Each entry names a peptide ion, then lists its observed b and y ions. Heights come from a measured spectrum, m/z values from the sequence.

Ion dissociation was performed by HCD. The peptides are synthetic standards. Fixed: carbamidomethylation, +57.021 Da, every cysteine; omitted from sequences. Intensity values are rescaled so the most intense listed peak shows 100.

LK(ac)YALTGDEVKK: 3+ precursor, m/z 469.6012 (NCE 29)
* {147.113, 36%} (y1)
* {275.208, 30%} (y2)
* {284.197, 69%} (b2)
* {309.676, 6%} (y5++)
* {338.187, 17%} (y6++)
* {374.276, 15%} (y3)
* {388.711, 38%} (y7++)
* {445.253, 13%} (y8++)
* {447.260, 49%} (b3)
* {480.772, 6%} (y9++)
* {503.319, 24%} (y4)
* {518.297, 88%} (b4)
* {562.303, 26%} (y10++)
* {618.346, 38%} (y5)
* {631.381, 25%} (b5)
* {647.356, 34%} (y11++)
* {675.367, 100%} (y6)
* {776.415, 83%} (y7)
* {889.499, 22%} (y8)
* {960.536, 13%} (y9)

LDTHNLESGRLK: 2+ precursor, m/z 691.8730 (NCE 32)
* {147.113, 4%} (y1)
* {229.118, 12%} (b2)
* {260.197, 5%} (y2)
* {330.166, 2%} (b3)
* {416.298, 3%} (y3)
* {458.764, 3%} (y8++)
* {467.225, 19%} (b4)
* {473.319, 10%} (y4)
* {527.294, 53%} (y9++)
* {560.352, 33%} (y5)
* {562.278, 14%} (b10++)
* {577.817, 88%} (y10++)
* {581.268, 24%} (b5)
* {618.820, 10%} (b11++)
* {635.331, 22%} (y11++)
* {689.394, 50%} (y6)
* {694.352, 13%} (b6)
* {802.478, 54%} (y7)
* {823.394, 8%} (b7)
* {916.521, 100%} (y8)
* {1053.580, 15%} (y9)
* {1123.549, 2%} (b10)
* {1154.628, 5%} (y10)
* {1269.655, 3%} (y11)

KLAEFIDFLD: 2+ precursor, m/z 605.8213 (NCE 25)
* {134.045, 11%} (y1)
* {247.129, 29%} (y2)
* {313.223, 2%} (b3)
* {394.197, 4%} (y3)
* {409.226, 5%} (b7++)
* {442.266, 6%} (b4)
* {482.761, 16%} (b8++)
* {509.224, 4%} (y4)
* {539.303, 10%} (b9++)
* {589.334, 6%} (b5)
* {622.308, 2%} (y5)
* {702.419, 14%} (b6)
* {769.377, 2%} (y6)
* {817.445, 33%} (b7)
* {964.514, 100%} (b8)
* {1077.598, 10%} (b9)

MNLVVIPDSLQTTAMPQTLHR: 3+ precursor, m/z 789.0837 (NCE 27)
* {175.119, 4%} (y1)
* {246.091, 36%} (b2)
* {312.178, 4%} (y2)
* {359.175, 43%} (b3)
* {376.214, 1%} (y6++)
* {458.243, 20%} (b4)
* {526.310, 4%} (y4)
* {557.312, 12%} (b5)
* {642.330, 4%} (y11++)
* {670.396, 6%} (b6)
* {751.421, 31%} (y6)
* {848.428, 100%} (y15++)
* {882.461, 12%} (y7)
* {904.970, 39%} (y16++)
* {953.499, 8%} (y8)
* {954.504, 41%} (y17++)
* {1004.038, 18%} (y18++)
* {1054.546, 7%} (y9)
* {1060.580, 8%} (y19++)
* {1155.594, 8%} (y10)
* {1283.652, 5%} (y11)
* {1695.848, 1%} (y15)

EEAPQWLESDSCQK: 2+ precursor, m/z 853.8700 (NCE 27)
* {147.113, 2%} (y1)
* {259.092, 10%} (b2)
* {275.171, 2%} (y2)
* {330.130, 5%} (b3)
* {435.202, 3%} (y3)
* {522.234, 9%} (y4)
* {555.241, 2%} (b5)
* {637.261, 5%} (y5)
* {640.782, 2%} (y10++)
* {689.309, 100%} (y11++)
* {724.293, 23%} (y6)
* {724.827, 24%} (y12++)
* {741.320, 5%} (b6)
* {853.336, 33%} (y7)
* {966.420, 31%} (y8)
* {983.447, 2%} (b8)
* {1152.499, 28%} (y9)
* {1280.558, 4%} (y10)
* {1377.610, 17%} (y11)
* {1448.647, 3%} (y12)

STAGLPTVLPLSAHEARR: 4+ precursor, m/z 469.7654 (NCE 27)
* {175.119, 4%} (y1)
* {189.087, 5%} (b2)
* {317.146, 2%} (b4)
* {346.193, 15%} (y9+++)
* {383.888, 2%} (y10+++)
* {413.718, 5%} (y7++)
* {430.230, 5%} (b5)
* {482.944, 16%} (y13+++)
* {518.786, 100%} (y9++)
* {527.282, 2%} (b6)
* {575.328, 19%} (y10++)
* {624.862, 13%} (y11++)
* {628.330, 3%} (b7)
* {673.377, 1%} (b14++)
* {675.386, 5%} (y12++)
* {723.912, 11%} (y13++)
* {727.398, 5%} (b8)
* {739.396, 1%} (y6)